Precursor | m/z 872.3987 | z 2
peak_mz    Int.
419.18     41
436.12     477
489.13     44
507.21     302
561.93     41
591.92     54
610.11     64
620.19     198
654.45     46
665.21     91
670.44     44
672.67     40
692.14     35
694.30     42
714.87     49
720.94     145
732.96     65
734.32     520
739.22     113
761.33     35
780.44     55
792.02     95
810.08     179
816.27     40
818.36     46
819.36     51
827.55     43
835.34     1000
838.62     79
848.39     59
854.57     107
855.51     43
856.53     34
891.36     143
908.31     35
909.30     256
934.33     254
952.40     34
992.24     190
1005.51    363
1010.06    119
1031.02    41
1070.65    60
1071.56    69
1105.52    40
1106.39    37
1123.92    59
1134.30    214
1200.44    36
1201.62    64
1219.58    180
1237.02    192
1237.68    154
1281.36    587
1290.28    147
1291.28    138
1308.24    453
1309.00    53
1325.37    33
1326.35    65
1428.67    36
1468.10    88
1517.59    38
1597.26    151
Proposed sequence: EDAFFEAVTNLAC(+57.02)EK, 0.99
Theoretical neutral mass: 1742.7822 Da
Precursor error: +0.4 ppm
Bonds covered: 10 of 14
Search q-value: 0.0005
Organism: Oryza sativa
Residues the ladder does not order: E1-A3, C13-K15
Fragment annotation: 419.18 -> y3-NH3, 436.12 -> y3, 489.13 -> y4-H2O, 507.21 -> y4, 610.11 -> b5, 620.19 -> y5, 714.87 -> y12 2+, 720.94 -> b6-H2O, 734.32 -> y6, 739.22 -> b6, 792.02 -> b7-H2O, 810.08 -> b7, 818.36 -> y7-NH3, 835.34 -> y7, 891.36 -> b8-H2O, 909.30 -> b8, 934.33 -> y8, 992.24 -> b9-H2O, 1005.51 -> y9, 1134.30 -> y10, 1219.58 -> b11-H2O, 1237.68 -> b11, 1281.36 -> y11, 1308.24 -> b12, 1428.67 -> y12

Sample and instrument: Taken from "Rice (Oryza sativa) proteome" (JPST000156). The sample originates from Oryza sativa. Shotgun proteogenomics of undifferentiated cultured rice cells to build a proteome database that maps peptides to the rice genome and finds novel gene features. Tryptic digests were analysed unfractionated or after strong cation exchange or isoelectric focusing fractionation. Sample details: material: undifferentiated cultured cells; extract: tryptic digest; fraction: SCX fraction 2. For digestion, trypsin was used. MS instrument: LTQ Orbitrap. Expect fragment mass errors of up to 0.5 m/z.